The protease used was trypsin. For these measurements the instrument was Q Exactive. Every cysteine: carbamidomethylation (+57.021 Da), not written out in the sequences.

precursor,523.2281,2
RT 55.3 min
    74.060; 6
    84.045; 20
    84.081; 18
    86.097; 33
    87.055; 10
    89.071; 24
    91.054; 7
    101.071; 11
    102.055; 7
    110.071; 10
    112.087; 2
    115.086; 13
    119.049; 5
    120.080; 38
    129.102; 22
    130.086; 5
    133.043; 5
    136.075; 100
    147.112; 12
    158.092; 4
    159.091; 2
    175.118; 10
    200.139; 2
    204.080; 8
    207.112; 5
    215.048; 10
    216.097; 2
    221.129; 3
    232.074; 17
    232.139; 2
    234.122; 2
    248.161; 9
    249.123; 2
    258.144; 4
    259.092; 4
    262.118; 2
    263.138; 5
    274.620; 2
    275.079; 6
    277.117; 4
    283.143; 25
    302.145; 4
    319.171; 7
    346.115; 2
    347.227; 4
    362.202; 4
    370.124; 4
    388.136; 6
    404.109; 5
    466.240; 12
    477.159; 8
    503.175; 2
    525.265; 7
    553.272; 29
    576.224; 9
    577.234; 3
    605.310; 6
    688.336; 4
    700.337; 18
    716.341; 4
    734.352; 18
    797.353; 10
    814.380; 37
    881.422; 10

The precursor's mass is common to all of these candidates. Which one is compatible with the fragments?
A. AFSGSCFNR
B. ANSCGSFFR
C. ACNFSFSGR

Candidate C.

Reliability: 99%
Ions assigned:
ion	m/z
Imm-N	87.055
Imm-R-NH3	112.087
Imm-F	120.080
Imm-C(cam)	133.043
y1-NH3	158.092
y1	175.118
a2	204.080
b2	232.074
y2	232.139
y3-NH3	302.145
y3	319.171
b3	346.115
y4	466.240
y5	553.272
y6	700.337
y7-NH3	797.353
y7	814.380